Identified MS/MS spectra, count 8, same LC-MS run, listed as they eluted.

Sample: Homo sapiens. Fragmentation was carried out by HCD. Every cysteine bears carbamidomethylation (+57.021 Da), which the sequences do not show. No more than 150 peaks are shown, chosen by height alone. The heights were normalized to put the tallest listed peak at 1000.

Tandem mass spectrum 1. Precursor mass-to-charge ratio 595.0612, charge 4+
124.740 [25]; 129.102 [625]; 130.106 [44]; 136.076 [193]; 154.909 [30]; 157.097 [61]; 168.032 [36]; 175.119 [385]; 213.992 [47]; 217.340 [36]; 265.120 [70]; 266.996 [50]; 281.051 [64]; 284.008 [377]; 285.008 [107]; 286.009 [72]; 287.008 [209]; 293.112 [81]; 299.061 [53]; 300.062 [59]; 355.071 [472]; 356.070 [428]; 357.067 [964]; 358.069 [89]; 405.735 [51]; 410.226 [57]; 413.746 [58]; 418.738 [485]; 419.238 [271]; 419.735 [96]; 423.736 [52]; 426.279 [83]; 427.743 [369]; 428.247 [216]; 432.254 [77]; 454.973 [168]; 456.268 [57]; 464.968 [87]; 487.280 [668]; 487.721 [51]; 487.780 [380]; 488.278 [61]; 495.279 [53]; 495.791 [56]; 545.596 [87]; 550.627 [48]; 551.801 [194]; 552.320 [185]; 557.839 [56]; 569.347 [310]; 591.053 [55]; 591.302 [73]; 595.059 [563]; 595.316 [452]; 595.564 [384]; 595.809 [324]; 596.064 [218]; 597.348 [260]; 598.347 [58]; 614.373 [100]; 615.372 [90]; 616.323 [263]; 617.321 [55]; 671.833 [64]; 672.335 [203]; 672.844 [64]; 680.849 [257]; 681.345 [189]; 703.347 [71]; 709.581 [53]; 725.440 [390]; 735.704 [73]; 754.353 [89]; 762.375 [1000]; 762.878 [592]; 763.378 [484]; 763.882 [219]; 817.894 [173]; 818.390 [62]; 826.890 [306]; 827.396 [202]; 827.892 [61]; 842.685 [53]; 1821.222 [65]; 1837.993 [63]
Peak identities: 175.12 = y1; 432.25 = y3; 487.28 = y7(2+); 551.80 = y8(2+); 616.32 = y9(2+); 680.85 = y10(2+); 762.38 = y11(2+); 826.89 = y12(2+); 703.35 = y16(3+); 157.10 = b2; 426.28 = b4; 597.35 = b6; 725.44 = b7; 427.74 = b8(2+); 672.34 = y5-NH3; 671.83 = y10-H2O(2+); 817.89 = y12-H2O(2+); 418.74 = b8-H2O(2+); 129.10 = a2; 569.35 = a6; 595.06 = precursor(4+); 265.12 = internal-EY-CO; 293.11 = internal-EY; 456.27 = internal-RGNK; 136.08 = imm Y; 130.11 = a2 isotope; 419.24 = b8-H2O(2+) isotope; 419.74 = b8-H2O(2+) 2nd isotope; 428.25 = b8(2+) isotope; 487.78 = y7(2+) isotope; 488.28 = y7(2+) 2nd isotope; 598.35 = b6 isotope; 681.35 = y10(2+) isotope; 762.88 = y11(2+) isotope; 763.38 = y11(2+) 2nd isotope; 763.88 = y11(2+) 3rd isotope; 818.39 = y12-H2O(2+) isotope; 827.40 = y12(2+) isotope; 827.89 = y12(2+) 2nd isotope
Sequence: GVIRGNKEYEEEKRQEKER (secure, 99%)
Modifications: none
Elemental formula: C99H165N33O35
Precursor mass error: +0.5 ppm

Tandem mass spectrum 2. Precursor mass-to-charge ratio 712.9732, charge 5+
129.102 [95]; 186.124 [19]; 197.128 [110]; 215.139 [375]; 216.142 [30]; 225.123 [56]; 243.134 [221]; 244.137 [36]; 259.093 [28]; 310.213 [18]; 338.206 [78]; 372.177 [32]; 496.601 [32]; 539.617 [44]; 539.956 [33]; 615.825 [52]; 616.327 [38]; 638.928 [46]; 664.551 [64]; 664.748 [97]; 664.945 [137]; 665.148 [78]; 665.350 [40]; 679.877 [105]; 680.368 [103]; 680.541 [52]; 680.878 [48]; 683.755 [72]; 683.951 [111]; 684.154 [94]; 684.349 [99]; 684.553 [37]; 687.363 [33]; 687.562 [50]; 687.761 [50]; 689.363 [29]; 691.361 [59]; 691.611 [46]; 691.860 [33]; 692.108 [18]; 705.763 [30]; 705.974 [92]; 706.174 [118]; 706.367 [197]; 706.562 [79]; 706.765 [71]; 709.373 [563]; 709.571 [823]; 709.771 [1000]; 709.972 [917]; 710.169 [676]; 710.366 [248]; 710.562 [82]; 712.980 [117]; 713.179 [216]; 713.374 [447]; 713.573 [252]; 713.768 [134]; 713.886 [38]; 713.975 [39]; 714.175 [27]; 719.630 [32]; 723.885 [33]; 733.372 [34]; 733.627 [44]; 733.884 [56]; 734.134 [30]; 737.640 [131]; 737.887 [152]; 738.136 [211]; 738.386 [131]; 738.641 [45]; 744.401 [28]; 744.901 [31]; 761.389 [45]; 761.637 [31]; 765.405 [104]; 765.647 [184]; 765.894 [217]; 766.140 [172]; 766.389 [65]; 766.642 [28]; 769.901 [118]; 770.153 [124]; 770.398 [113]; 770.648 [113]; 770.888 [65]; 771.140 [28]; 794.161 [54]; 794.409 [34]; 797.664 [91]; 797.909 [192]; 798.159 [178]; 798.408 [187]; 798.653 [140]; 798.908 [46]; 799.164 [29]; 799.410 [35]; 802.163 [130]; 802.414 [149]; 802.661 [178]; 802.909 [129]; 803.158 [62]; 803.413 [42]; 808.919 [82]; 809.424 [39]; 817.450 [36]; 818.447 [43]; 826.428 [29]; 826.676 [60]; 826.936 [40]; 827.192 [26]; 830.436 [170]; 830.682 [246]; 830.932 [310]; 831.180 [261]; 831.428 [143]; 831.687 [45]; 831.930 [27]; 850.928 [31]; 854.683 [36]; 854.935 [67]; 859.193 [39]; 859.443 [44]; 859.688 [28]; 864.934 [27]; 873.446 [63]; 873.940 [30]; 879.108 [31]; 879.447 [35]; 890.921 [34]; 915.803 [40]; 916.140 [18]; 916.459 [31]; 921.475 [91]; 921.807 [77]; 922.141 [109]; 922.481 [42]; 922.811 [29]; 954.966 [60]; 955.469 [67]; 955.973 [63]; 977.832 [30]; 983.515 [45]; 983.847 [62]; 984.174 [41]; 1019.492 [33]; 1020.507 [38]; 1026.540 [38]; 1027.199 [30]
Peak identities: 689.36 = y5; 817.45 = y6; 615.83 = y9(2+); 679.88 = y10(2+); 744.40 = y11(2+); 496.60 = y11(3+); 808.92 = y12(2+); 539.62 = y12(3+); 873.45 = y13(2+); 954.97 = y14(2+); 1019.49 = y15(2+); 921.48 = y22(3+); 243.13 = b2; 826.94 = b15(2+); 129.10 = y1-H2O; 864.93 = y13-NH3(2+); 225.12 = b2-H2O; 338.21 = b3-H2O; 818.45 = b15-NH3(2+); 215.14 = a2; 709.37 = precursor-H2O(5+); 709.57 = precursor-NH3(5+); 372.18 = internal-LEE; 216.14 = a2 isotope; 244.14 = b2 isotope; 539.96 = y12(3+) isotope; 616.33 = y9(2+) isotope; 709.77 = precursor-NH3(5+) isotope; 709.97 = precursor-NH3(5+) 2nd isotope; 710.17 = precursor-NH3(5+) 3rd isotope; 744.90 = y11(2+) isotope; 809.42 = y12(2+) isotope; 873.94 = y13(2+) isotope; 921.81 = y22(3+) isotope; 922.14 = y22(3+) 2nd isotope; 922.48 = y22(3+) 3rd isotope; 955.47 = y14(2+) isotope; 955.97 = y14(2+) 2nd isotope
Sequence: ELLEEGKGVIRGNKEYEEEKRQEKERQEK (probable, 90%)
Modifications: none
Elemental formula: C150H250N46O54
Precursor mass error: +1.8 ppm

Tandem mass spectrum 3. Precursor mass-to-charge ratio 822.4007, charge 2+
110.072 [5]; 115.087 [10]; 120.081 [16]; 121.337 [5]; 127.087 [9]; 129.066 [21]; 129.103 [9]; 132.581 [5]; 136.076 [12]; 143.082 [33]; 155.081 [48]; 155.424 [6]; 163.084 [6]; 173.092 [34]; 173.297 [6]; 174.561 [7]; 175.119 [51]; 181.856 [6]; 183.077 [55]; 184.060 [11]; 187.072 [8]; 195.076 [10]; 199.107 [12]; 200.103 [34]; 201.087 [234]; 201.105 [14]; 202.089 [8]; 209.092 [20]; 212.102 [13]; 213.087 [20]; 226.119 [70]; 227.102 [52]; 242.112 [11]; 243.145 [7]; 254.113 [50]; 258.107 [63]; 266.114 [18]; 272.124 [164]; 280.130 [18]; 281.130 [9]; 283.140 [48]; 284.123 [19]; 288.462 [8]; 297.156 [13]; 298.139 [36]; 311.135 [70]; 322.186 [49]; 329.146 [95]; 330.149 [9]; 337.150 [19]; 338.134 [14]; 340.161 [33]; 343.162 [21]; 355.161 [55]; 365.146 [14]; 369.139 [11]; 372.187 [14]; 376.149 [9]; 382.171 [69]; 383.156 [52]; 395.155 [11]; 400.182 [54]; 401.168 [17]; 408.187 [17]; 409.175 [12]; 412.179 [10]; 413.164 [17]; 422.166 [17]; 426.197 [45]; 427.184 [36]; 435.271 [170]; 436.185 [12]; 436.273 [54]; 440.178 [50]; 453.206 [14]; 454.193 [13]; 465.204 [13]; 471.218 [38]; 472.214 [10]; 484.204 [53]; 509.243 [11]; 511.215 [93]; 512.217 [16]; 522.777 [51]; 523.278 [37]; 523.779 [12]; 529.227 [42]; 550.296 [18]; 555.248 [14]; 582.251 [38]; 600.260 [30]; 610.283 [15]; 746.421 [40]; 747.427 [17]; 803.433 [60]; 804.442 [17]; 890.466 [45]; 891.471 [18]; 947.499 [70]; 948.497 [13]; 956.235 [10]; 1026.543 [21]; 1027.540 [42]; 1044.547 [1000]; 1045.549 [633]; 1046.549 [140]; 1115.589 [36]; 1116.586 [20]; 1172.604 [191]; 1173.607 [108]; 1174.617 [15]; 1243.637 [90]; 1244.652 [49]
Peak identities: 175.12 = y1; 322.19 = y2; 435.27 = y3; 550.30 = y4; 746.42 = y6; 803.43 = y7; 890.47 = y8; 947.50 = y9; 1044.55 = y10; 522.78 = y10(2+); 1115.59 = y11; 1172.60 = y12; 1243.64 = y13; 201.09 = b2; 272.12 = b3; 401.17 = b4; 529.23 = b6; 600.26 = b7; 1026.54 = y10-H2O; 1027.54 = y10-NH3; 183.08 = b2-H2O; 254.11 = b3-H2O; 383.16 = b4-H2O; 454.19 = b5-H2O; 511.22 = b6-H2O; 582.25 = b7-H2O; 173.09 = a2; 115.09 = internal-AA-CO; 127.09 = internal-PG-CO; 129.07 = internal-AG; 143.08 = internal-AA; 155.08 = internal-PG; 200.10 = internal-AGA; 226.12 = internal-GAP; 242.11 = internal-PGS; 258.11 = internal-EAG; 283.14 = internal-GAPG; 297.16 = internal-AGAP; 329.15 = internal-AEAG; 343.16 = internal-AAEA; 120.08 = imm F; 202.09 = b2 isotope; 330.15 = internal-AEAG isotope; 436.27 = y3 isotope; 512.22 = b6-H2O isotope; 523.28 = y10(2+) isotope; 523.78 = y10(2+) 2nd isotope; 747.43 = y6 isotope; 804.44 = y7 isotope; 891.47 = y8 isotope; 948.50 = y9 isotope; 1045.55 = y10 isotope; 1046.55 = y10 2nd isotope; 1116.59 = y11 isotope; 1173.61 = y12 isotope; 1174.62 = y12 2nd isotope
Sequence: EAAEAGAPGSGPVDLFR (probable, 90%)
Modifications: none
Elemental formula: C71H110N20O25
Precursor mass error: -5.0 ppm

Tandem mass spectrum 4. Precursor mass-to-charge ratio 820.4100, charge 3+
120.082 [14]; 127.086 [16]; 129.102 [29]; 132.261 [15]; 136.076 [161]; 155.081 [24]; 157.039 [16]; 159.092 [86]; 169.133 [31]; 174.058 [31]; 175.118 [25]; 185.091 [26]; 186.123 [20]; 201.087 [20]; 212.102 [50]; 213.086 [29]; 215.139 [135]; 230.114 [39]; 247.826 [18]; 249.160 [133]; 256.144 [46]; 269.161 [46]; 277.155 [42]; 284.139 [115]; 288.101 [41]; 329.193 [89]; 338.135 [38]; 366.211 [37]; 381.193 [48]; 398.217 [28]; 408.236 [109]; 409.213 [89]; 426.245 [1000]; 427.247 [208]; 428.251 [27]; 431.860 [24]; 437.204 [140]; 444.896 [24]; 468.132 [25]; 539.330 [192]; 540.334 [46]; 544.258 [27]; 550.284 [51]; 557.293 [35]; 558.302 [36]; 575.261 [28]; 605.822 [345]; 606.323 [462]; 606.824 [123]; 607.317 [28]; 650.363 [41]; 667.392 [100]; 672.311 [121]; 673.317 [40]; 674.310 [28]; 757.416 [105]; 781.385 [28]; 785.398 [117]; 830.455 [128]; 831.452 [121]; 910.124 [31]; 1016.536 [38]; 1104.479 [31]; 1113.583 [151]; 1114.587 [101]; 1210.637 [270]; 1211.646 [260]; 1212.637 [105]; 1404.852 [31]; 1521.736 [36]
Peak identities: 175.12 = y1; 329.19 = y3; 426.25 = y4; 539.33 = y5; 667.39 = y6; 830.46 = y7; 1016.54 = y8; 1113.58 = y9; 557.29 = y9(2+); 1210.64 = y10; 605.82 = y10(2+); 277.16 = b2; 408.24 = y4-H2O; 650.36 = y6-NH3; 674.31 = b7-NH3; 249.16 = a2; 127.09 = internal-PG-CO; 155.08 = internal-PG; 201.09 = internal-AE; 212.10 = internal-QT-H2O; 230.11 = internal-QT; 256.14 = internal-PW-CO; 284.14 = internal-PW; 381.19 = internal-PPW; 544.26 = internal-PPWY; 575.26 = internal-PWYQ; 672.31 = internal-PPWYQ; 785.40 = internal-PPWYQL; 136.08 = imm Y; 159.09 = imm W; 427.25 = y4 isotope; 428.25 = y4 2nd isotope; 540.33 = y5 isotope; 606.32 = y10(2+) isotope; 606.82 = y10(2+) 2nd isotope; 673.32 = internal-PPWYQ isotope; 831.45 = y7 isotope; 1114.59 = y9 isotope; 1211.65 = y10 isotope
Sequence: YLGQSAAEAQTQPPWYQLPPGR as its M+1 isotope (probable, 85%)
Modifications: none
Elemental formula: C112H164N30O33

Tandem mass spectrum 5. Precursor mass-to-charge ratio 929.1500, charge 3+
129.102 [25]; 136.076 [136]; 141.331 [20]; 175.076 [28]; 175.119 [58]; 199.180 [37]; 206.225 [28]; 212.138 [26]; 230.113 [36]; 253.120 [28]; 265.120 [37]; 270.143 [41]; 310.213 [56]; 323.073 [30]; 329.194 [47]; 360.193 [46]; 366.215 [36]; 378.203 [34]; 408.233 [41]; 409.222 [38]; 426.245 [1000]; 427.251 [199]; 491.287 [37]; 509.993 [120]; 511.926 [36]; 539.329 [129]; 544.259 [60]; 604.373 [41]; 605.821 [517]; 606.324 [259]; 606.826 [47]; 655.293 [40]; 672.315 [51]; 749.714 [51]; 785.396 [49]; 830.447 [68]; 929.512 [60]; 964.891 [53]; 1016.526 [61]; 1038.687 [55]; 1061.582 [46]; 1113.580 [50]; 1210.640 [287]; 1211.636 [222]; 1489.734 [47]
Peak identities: 175.12 = y1; 329.19 = y3; 426.25 = y4; 539.33 = y5; 830.45 = y7; 1016.53 = y8; 1113.58 = y9; 1210.64 = y10; 605.82 = y10(2+); 491.29 = b4; 604.37 = b5; 408.23 = y4-H2O; 409.22 = y4-NH3; 310.21 = b3-H2O; 199.18 = a2; 230.11 = internal-QT; 265.12 = internal-TY; 360.19 = internal-LTY-H2O; 378.20 = internal-LTY; 672.32 = internal-PPWYQ; 785.40 = internal-PPWYQL; 136.08 = imm Y; 427.25 = y4 isotope; 606.32 = y10(2+) isotope; 606.83 = y10(2+) 2nd isotope; 1211.64 = y10 isotope
Sequence: ILTYLGQSAAEAQTQPPWYQLPPGR (probable, 90%)
Modifications: none
Elemental formula: C128H193N33O37
Precursor mass error: +1.7 ppm

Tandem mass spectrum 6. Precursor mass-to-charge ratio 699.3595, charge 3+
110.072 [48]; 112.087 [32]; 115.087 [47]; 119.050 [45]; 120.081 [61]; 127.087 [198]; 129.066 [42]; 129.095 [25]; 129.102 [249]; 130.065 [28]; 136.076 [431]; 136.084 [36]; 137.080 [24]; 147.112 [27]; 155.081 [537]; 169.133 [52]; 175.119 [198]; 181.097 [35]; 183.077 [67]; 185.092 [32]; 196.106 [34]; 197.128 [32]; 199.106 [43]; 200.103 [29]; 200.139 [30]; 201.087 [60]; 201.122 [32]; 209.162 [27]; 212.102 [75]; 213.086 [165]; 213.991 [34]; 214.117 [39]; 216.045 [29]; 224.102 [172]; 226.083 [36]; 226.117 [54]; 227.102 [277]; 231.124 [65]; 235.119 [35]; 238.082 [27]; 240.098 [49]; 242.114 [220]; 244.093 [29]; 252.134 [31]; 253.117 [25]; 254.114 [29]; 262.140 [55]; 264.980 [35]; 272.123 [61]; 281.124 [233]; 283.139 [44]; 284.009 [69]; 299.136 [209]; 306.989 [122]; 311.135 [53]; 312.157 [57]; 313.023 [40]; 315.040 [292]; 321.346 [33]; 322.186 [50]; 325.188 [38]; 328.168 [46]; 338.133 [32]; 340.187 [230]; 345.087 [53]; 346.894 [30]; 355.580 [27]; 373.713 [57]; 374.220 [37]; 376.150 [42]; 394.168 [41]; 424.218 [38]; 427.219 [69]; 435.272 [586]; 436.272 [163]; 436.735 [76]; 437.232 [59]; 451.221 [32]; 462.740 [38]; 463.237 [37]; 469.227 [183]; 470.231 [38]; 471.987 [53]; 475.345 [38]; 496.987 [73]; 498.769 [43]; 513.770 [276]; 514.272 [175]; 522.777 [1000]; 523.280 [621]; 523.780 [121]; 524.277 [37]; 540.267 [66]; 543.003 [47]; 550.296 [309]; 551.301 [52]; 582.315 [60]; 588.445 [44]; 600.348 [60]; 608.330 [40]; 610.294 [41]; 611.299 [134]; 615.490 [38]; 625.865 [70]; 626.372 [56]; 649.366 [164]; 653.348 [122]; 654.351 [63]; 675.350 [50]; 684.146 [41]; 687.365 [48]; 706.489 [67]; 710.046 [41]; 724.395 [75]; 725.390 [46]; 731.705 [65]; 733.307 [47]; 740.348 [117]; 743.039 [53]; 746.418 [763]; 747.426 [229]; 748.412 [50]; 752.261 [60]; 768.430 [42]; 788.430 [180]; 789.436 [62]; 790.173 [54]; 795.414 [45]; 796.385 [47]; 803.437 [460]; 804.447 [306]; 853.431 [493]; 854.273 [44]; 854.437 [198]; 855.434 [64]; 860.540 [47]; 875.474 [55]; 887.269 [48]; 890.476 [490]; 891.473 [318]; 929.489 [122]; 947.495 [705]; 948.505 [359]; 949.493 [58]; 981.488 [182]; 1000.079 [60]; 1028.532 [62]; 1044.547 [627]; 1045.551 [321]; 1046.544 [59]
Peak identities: 175.12 = y1; 322.19 = y2; 435.27 = y3; 550.30 = y4; 649.37 = y5; 325.19 = y5(2+); 746.42 = y6; 373.71 = y6(2+); 803.44 = y7; 890.48 = y8; 947.50 = y9; 1044.55 = y10; 522.78 = y10(2+); 340.19 = b3; 582.32 = b5; 653.35 = b6; 724.40 = b7; 853.43 = b8; 981.49 = b10; 436.74 = y8-H2O(2+); 929.49 = y9-H2O; 513.77 = y10-H2O(2+); 127.09 = internal-PG-CO; 129.07 = internal-AG; 155.08 = internal-PG; 169.13 = internal-PV-CO; 183.08 = internal-EA-H2O; 197.13 = internal-PV; 199.11 = internal-PE-CO; 200.10 = internal-AGA; 201.09 = internal-EA; 224.10 = internal-PGS-H2O; 226.12 = internal-GAP; 227.10 = internal-PE; 242.11 = internal-PGS; 254.11 = internal-EAA-H2O; 272.12 = internal-EAA; 283.14 = internal-GAPG; 299.14 = internal-PGSG; 312.16 = internal-PVD; 469.23 = internal-PELE; 540.27 = internal-PELEA; 611.30 = internal-PELEAA; 112.09 = imm R-NH3; 120.08 = imm F; 436.27 = y3 isotope; 470.23 = internal-PELE isotope; 514.27 = y10-H2O(2+) isotope; 523.28 = y10(2+) isotope; 523.78 = y10(2+) 2nd isotope; 524.28 = y10(2+) 3rd isotope; 551.30 = y4 isotope; 654.35 = b6 isotope; 747.43 = y6 isotope; 804.45 = y7 isotope; 854.44 = b8 isotope; 855.43 = b8 2nd isotope; 891.47 = y8 isotope; 948.51 = y9 isotope; 1045.55 = y10 isotope
Sequence: LPELEAAEAGAPGSGPVDLFR (secure, 99%)
Modifications: none
Elemental formula: C93H146N24O31
Precursor mass error: -0.9 ppm

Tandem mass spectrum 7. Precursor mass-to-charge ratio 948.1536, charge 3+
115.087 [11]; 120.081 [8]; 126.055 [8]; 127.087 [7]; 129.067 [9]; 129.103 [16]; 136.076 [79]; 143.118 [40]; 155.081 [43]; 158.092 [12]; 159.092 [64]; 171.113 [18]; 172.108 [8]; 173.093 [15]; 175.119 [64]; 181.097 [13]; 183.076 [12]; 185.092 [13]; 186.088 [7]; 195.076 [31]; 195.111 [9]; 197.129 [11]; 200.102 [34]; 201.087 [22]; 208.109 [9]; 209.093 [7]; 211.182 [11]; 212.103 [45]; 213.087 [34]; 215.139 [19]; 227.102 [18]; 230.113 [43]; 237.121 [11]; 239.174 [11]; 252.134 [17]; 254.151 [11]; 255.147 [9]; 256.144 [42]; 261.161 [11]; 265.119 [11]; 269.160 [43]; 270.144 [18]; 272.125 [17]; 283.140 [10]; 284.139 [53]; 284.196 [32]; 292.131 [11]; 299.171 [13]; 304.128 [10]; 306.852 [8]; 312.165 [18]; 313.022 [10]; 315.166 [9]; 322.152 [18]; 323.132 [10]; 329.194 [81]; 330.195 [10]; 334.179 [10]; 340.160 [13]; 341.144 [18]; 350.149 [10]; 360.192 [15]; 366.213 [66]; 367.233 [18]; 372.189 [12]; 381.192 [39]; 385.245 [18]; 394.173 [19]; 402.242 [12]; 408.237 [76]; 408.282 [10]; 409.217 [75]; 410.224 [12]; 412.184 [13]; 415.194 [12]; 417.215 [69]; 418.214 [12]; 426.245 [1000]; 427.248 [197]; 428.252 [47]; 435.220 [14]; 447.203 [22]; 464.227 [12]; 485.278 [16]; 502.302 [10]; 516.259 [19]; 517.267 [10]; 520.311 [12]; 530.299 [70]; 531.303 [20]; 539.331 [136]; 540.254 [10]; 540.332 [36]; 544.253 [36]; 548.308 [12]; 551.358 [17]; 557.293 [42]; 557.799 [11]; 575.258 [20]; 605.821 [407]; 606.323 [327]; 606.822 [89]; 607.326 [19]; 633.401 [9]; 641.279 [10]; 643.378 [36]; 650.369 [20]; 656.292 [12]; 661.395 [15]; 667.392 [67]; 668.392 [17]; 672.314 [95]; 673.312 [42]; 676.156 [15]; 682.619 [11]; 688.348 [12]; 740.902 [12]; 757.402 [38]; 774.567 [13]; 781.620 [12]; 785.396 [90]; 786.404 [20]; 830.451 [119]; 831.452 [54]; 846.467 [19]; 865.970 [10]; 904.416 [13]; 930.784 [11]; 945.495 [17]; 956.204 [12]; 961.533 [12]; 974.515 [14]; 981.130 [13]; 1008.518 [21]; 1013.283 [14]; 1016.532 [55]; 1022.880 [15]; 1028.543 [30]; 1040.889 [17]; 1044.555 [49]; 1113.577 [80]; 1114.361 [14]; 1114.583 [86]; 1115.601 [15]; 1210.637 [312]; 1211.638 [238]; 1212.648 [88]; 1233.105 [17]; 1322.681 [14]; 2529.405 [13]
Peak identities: 175.12 = y1; 329.19 = y3; 426.25 = y4; 539.33 = y5; 667.39 = y6; 830.45 = y7; 1016.53 = y8; 1113.58 = y9; 557.29 = y9(2+); 1210.64 = y10; 605.82 = y10(2+); 171.11 = b2; 284.20 = b3; 385.25 = b4; 548.31 = b5; 661.40 = b6; 846.47 = b8; 158.09 = y1-NH3; 312.17 = y3-NH3; 408.24 = y4-H2O; 409.22 = y4-NH3; 650.37 = y6-NH3; 367.23 = b4-H2O; 530.30 = b5-H2O; 643.38 = b6-H2O; 143.12 = a2; 520.31 = a5; 633.40 = a6; 127.09 = internal-PG-CO; 155.08 = internal-PG; 172.11 = internal-AQ-CO; 173.09 = internal-AE-CO; 183.08 = internal-AE-H2O; 186.09 = internal-GQ; 195.11 = internal-PP; 197.13 = internal-LT-H2O; 200.10 = internal-AQ; 201.09 = internal-AE; 212.10 = internal-QT-H2O; 215.14 = internal-LT; 230.11 = internal-QT; 237.12 = internal-TY-CO; 252.13 = internal-PPG; 256.14 = internal-PW-CO; 265.12 = internal-TY; 272.13 = internal-AAE; 284.14 = internal-PW; 292.13 = internal-YQ; 299.17 = internal-LGQ; 334.18 = internal-YLG; 350.15 = internal-WY; 381.19 = internal-PPW; 447.20 = internal-PWY; 544.25 = internal-PPWY; 575.26 = internal-PWYQ; 672.31 = internal-PPWYQ; 688.35 = internal-PWYQL; 785.40 = internal-PPWYQL; 136.08 = imm Y; 159.09 = imm W; 330.20 = y3 isotope; 410.22 = y4-NH3 isotope; 427.25 = y4 isotope; 428.25 = y4 2nd isotope; 531.30 = b5-H2O isotope; 540.33 = y5 isotope; 557.80 = y9(2+) isotope; 606.32 = y10(2+) isotope; 606.82 = y10(2+) 2nd isotope; 607.33 = y10(2+) 3rd isotope; 668.39 = y6 isotope; 673.31 = internal-PPWYQ isotope; 786.40 = internal-PPWYQL isotope; 831.45 = y7 isotope; 1114.58 = y9 isotope; 1211.64 = y10 isotope; 1212.65 = y10 2nd isotope
Sequence: GILTYLGQSAAEAQTQPPWYQLPPGR (secure, 99%)
Modifications: none
Elemental formula: C130H196N34O38
Precursor mass error: -2.1 ppm

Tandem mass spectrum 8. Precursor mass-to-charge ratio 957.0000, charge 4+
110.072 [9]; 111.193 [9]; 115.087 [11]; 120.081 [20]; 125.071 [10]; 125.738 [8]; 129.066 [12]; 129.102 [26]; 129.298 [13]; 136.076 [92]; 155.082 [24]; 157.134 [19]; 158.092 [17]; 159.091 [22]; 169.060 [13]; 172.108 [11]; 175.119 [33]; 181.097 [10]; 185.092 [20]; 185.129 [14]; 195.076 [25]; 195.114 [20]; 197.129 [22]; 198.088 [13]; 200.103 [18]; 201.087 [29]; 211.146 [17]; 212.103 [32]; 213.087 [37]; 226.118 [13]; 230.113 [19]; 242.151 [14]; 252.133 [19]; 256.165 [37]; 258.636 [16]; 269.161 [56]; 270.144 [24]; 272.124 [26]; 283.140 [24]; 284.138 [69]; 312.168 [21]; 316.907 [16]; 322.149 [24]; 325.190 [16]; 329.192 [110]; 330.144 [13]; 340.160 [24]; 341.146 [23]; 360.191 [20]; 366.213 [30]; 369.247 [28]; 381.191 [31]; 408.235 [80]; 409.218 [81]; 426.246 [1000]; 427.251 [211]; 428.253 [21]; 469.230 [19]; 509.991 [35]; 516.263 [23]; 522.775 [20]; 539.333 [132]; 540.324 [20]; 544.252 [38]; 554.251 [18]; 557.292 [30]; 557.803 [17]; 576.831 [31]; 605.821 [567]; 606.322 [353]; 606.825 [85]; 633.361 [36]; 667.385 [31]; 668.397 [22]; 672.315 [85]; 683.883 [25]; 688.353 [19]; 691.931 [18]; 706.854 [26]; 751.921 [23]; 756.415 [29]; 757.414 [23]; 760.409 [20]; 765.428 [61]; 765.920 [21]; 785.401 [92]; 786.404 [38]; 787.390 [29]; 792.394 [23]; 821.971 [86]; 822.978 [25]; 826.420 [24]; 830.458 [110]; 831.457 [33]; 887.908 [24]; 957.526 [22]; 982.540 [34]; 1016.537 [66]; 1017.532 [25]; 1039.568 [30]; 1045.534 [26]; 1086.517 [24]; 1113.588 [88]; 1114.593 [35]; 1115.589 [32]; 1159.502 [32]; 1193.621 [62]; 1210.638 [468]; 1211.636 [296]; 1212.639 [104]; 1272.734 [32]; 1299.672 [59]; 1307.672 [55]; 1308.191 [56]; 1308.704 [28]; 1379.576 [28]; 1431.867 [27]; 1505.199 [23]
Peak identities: 175.12 = y1; 329.19 = y3; 426.25 = y4; 539.33 = y5; 667.39 = y6; 830.46 = y7; 1016.54 = y8; 1113.59 = y9; 557.29 = y9(2+); 1210.64 = y10; 605.82 = y10(2+); 765.92 = b13(2+); 1193.62 = b22(2+); 1308.19 = b24(2+); 158.09 = y1-NH3; 312.17 = y3-NH3; 408.24 = y4-H2O; 409.22 = y4-NH3; 1299.67 = b24-NH3(2+); 155.08 = internal-PG; 157.13 = internal-AL-CO; 172.11 = internal-AQ-CO; 185.13 = internal-AL; 195.11 = internal-PP; 200.10 = internal-AQ; 201.09 = internal-AE; 211.15 = internal-LP; 212.10 = internal-QT-H2O; 226.12 = internal-QP; 230.11 = internal-QT; 242.15 = internal-QL; 252.13 = internal-PPG; 272.12 = internal-AAE; 284.14 = internal-PW; 381.19 = internal-PPW; 544.25 = internal-PPWY; 672.32 = internal-PPWYQ; 785.40 = internal-PPWYQL; 136.08 = imm Y; 159.09 = imm W; 427.25 = y4 isotope; 428.25 = y4 2nd isotope; 606.32 = y10(2+) isotope; 606.83 = y10(2+) 2nd isotope; 786.40 = internal-PPWYQL isotope; 831.46 = y7 isotope; 1017.53 = y8 isotope; 1114.59 = y9 isotope; 1115.59 = y9 2nd isotope; 1211.64 = y10 isotope; 1212.64 = y10 2nd isotope; 1308.70 = b24(2+) isotope
Sequence: KERQEKALGILTYLGQSAAEAQTQPPWYQLPPGR (probable, 90%)
Modifications: none
Elemental formula: C172H270N48O51
Precursor mass error: -7.9 ppm